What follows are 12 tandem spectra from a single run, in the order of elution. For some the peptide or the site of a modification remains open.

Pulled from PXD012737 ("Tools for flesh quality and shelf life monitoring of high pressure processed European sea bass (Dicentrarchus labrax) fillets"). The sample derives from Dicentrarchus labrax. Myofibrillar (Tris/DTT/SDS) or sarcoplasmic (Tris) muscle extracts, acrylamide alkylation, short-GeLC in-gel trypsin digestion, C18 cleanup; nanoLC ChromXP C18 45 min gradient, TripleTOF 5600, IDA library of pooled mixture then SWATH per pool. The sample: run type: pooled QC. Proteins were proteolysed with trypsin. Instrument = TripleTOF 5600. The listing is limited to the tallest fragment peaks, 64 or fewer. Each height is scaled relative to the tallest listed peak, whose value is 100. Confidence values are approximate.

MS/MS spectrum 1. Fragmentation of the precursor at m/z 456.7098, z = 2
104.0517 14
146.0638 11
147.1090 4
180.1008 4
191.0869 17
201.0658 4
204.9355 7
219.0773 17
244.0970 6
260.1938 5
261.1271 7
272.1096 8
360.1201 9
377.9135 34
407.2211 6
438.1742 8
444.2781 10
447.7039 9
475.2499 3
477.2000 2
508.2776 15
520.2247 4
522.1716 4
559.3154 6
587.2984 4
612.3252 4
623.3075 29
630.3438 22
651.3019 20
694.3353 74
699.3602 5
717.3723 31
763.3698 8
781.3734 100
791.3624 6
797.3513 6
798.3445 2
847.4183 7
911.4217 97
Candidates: no confident match

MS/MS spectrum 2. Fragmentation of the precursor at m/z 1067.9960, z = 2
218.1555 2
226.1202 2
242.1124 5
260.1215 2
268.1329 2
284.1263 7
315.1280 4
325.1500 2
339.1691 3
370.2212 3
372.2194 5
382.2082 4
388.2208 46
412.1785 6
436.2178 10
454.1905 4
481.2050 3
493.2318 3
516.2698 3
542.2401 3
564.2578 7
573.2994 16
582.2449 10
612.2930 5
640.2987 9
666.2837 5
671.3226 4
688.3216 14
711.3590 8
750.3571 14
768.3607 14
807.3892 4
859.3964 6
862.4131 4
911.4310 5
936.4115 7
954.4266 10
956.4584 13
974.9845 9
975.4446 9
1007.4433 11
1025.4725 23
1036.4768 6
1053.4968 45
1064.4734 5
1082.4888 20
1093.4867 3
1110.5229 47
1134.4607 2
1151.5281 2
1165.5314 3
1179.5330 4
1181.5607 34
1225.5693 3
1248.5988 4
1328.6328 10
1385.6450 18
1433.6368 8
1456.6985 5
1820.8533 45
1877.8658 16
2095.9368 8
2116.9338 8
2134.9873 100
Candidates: no confident match

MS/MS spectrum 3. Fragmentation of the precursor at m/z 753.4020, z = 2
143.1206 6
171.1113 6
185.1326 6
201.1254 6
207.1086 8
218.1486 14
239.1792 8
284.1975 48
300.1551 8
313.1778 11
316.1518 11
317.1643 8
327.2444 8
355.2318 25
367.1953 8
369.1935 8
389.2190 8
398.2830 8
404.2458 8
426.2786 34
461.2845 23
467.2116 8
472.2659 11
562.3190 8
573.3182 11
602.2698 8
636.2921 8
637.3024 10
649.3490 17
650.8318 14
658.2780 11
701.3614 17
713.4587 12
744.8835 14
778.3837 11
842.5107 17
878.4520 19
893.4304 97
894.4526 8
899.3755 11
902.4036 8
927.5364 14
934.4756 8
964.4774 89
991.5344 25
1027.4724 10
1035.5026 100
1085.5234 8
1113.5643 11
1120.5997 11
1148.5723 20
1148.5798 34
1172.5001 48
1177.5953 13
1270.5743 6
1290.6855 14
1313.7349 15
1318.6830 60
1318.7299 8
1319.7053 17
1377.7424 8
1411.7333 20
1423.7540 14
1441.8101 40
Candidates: {"KSLGELIQTM[+15.9949]NGAK": "high"}
Matched intensity: 12% | Residues whose order the peaks leave open: K1-S2, G4-E5, I7-Q8, T9-M10, N11-G12, A13-K14
What each peak is: 218.1486 is y2; 389.2190 is y4; 637.3024 is y6; 878.4520 is y8; 991.5344 is y9; 1177.5953 is y11; 1290.6855 is y12; 201.1254 is y2-NH3; 701.3614 is y7-CH4SO; 927.5364 is y9-CH4SO

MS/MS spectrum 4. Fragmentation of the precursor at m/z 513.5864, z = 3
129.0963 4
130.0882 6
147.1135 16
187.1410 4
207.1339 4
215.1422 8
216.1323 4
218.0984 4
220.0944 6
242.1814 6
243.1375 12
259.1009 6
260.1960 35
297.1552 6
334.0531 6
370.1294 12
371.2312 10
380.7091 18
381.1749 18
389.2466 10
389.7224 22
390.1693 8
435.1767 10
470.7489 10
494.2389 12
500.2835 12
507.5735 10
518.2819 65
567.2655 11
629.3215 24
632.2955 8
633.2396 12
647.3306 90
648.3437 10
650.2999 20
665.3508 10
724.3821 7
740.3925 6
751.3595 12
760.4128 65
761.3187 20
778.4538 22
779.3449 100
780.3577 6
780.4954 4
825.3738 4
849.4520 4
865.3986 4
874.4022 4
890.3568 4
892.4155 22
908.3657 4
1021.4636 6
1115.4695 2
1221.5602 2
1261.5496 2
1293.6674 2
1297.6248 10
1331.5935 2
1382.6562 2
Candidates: {"TTFTAEQLEELEK": "low"}
What each peak is: 147.1135 is y1; 389.2466 is y3; 518.2819 is y4; 647.3306 is y5; 760.4128 is y6; 380.7091 is y6 2+; 779.3449 is b7; 1021.4636 is b9; 130.0882 is y1-NH3; 371.2312 is y3-H2O; 629.3215 is y5-H2O; 751.3595 is a7

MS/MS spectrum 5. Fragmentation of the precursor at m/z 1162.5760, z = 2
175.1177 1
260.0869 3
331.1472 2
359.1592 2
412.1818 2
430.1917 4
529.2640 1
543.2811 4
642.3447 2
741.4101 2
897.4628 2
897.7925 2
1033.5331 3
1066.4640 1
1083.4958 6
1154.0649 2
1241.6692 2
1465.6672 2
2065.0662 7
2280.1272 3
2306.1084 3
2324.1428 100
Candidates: {"SGDVAIVVTGWRPGSGYTNTMR": "high"}
Matched intensity: 90% | Residues whose order the peaks leave open: S1-D3, T9-R12, P13-M21
What each peak is: 175.1177 is y1; 1083.4958 is y10; 2065.0662 is y19; 260.0869 is b3; 359.1592 is b4; 430.1917 is b5; 543.2811 is b6; 642.3447 is b7; 741.4101 is b8; 1241.6692 is b12; 1066.4640 is y10-NH3; 1465.6672 is y13-NH3; 412.1818 is b5-H2O; 1154.0649 is prec-NH3 2+; 2324.1428 is prec

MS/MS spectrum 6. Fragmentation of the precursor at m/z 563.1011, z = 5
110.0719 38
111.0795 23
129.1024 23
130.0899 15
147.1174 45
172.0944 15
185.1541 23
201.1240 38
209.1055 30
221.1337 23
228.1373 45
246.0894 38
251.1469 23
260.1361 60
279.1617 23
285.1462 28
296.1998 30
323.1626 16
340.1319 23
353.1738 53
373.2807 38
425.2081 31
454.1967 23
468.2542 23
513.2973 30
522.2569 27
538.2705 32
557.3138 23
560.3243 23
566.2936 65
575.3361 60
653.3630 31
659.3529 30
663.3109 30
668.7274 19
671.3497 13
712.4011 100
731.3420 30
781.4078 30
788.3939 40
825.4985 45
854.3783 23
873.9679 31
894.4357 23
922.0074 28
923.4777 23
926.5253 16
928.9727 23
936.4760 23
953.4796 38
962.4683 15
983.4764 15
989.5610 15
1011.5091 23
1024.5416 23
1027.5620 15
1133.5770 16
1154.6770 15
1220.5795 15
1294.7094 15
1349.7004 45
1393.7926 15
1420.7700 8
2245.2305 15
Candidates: {"INMAHLC[+71.0371]IVGSHAVNGVAQIHSDILK": "high"}
Matched intensity: 26% | Residues whose order the peaks leave open: M3-H5, L6-C7, I8-A13, N15-Q19, S22-D23, I24-K26
What each peak is: 373.2807 is y3; 575.3361 is y5; 712.4011 is y6; 825.4985 is y7; 1294.7094 is y12; 1393.7926 is y13; 653.3630 is y19 3+; 2245.2305 is y21; 1349.7004 is y25 2+; 228.1373 is b2; 129.1024 is y1-H2O; 110.0719 is imm(H)

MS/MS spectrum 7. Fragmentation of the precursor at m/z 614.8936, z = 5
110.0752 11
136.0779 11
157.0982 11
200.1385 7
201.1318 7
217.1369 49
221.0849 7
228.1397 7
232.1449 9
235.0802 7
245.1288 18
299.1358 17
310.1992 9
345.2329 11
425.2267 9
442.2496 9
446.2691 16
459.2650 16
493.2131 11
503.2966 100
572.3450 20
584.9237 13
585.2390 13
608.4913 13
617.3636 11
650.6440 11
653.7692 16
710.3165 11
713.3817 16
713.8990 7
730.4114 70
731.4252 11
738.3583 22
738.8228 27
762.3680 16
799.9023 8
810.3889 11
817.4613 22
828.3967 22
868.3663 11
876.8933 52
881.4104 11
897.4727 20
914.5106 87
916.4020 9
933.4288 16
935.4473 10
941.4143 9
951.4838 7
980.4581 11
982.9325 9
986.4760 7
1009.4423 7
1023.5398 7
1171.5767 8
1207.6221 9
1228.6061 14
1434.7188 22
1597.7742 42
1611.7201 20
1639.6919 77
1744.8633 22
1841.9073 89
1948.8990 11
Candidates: no reliable match

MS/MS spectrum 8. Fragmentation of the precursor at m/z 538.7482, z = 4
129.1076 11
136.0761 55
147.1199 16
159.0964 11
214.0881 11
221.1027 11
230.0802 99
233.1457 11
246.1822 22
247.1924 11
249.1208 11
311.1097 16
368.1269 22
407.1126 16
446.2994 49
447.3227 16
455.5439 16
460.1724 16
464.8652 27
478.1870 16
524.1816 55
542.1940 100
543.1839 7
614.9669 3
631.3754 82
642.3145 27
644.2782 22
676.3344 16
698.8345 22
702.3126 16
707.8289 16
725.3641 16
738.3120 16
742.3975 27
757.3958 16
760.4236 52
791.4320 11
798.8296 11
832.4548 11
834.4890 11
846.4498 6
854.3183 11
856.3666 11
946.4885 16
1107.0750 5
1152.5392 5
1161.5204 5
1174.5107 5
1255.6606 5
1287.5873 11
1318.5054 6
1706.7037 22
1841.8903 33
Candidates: none found

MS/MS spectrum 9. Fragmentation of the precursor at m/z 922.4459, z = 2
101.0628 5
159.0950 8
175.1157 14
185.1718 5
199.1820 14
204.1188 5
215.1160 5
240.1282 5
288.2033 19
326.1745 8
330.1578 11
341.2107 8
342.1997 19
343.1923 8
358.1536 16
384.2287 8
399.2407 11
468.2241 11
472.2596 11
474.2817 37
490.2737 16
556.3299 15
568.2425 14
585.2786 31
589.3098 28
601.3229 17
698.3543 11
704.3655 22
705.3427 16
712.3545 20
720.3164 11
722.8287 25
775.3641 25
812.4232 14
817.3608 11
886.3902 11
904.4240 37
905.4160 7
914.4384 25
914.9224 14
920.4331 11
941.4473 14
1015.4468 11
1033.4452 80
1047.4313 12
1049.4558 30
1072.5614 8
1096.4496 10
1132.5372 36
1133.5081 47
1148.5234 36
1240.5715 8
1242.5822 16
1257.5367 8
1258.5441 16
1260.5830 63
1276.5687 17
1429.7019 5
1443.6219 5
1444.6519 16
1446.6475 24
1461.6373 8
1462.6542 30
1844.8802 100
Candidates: unassigned

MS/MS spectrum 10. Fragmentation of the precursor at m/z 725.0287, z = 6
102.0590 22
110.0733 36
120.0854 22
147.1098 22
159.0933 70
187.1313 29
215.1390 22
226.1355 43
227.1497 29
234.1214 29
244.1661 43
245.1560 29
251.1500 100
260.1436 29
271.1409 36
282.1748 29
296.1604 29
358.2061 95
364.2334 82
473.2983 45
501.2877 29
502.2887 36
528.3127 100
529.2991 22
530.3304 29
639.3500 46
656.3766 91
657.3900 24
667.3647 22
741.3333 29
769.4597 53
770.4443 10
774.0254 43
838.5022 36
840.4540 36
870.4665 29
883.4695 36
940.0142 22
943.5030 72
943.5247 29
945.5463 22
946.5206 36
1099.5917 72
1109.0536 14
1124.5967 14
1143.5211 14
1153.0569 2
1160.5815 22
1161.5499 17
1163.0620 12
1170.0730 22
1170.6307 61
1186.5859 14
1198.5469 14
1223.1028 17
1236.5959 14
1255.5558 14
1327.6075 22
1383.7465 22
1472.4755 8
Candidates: unassigned

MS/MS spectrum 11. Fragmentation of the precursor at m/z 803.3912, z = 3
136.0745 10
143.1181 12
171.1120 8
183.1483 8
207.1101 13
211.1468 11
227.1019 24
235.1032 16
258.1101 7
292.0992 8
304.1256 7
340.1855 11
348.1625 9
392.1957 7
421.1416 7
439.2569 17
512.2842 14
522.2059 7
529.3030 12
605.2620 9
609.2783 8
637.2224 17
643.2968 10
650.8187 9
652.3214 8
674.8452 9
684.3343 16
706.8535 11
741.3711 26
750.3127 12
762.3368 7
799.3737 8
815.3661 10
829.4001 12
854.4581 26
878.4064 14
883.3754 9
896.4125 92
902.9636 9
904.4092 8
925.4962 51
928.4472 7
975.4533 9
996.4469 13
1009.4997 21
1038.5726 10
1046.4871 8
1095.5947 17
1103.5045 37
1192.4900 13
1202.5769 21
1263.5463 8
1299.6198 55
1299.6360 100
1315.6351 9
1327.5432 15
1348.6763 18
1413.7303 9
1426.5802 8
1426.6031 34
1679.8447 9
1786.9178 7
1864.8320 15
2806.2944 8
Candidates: {"LAM[+15.9949]QEFM[+15.9949]ILPVGAANFHEAMR": "high"}
Matched intensity: 17% | Residues whose order the peaks leave open: L1-M7, N15-F16, H17-R21
What each peak is: 643.2968 is y5; 904.4092 is y7; 975.4533 is y8; 1046.4871 is y9; 1103.5045 is y10; 1202.5769 is y11; 1299.6198 is y12; 706.8535 is y13 2+; 883.3754 is b7; 996.4469 is b8

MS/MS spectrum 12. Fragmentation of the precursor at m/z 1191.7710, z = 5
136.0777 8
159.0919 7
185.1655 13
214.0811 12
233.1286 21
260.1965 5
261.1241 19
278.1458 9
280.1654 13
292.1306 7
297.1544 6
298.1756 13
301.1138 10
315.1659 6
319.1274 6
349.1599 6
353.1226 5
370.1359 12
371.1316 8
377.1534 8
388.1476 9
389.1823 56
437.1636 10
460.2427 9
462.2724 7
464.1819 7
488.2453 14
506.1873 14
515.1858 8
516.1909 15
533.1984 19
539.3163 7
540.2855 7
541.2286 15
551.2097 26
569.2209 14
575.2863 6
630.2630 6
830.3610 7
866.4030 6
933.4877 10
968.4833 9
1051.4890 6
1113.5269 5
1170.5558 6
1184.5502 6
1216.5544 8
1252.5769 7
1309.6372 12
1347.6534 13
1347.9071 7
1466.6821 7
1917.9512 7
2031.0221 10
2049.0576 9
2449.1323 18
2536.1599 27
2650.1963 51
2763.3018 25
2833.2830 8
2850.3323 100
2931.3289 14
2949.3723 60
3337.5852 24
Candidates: unknown